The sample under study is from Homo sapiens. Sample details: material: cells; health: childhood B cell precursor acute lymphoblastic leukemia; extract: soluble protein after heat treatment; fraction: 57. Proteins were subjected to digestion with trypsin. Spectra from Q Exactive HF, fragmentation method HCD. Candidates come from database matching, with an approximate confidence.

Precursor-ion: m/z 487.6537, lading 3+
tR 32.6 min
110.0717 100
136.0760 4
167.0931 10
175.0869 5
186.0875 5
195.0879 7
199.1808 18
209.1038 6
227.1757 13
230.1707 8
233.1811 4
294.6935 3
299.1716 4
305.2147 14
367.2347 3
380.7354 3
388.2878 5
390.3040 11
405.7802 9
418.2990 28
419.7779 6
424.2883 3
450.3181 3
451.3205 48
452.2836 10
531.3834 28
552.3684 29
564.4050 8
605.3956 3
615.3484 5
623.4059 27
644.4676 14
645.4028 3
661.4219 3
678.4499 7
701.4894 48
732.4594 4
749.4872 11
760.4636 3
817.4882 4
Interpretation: [TMTpro]-ILLGHATK[TMTpro]
Confidence: 99%
Precursor error: +1.4 ppm; Share of listed intensity explained: 80%; Cleavages seen: 7 of 7; Taxon: Homo sapiens; Measured neutral mass: 1459.939 Da; Order not fixed by the main ion series: none
Annotation:
* 110.0717 = Imm-H
* 451.3205 = y1
* 701.4894 = b4
* 552.3684 = y2
* 418.2990 = b1
* 531.3834 = b2
* 623.4059 = y3
* 199.1808 = internal LL-CO
* 644.4676 = b3
* 305.2147 = cleaved tag
* 227.1757 = internal LL
* 390.3040 = a1
* 167.0931 = internal GH-CO
* 195.0879 = internal GH
* 419.7779 = b5 2+
* 209.1038 = internal HA
* 817.4882 = y5
* 380.7354 = y4 2+
* 605.3956 = y3-H2O
* 760.4636 = y4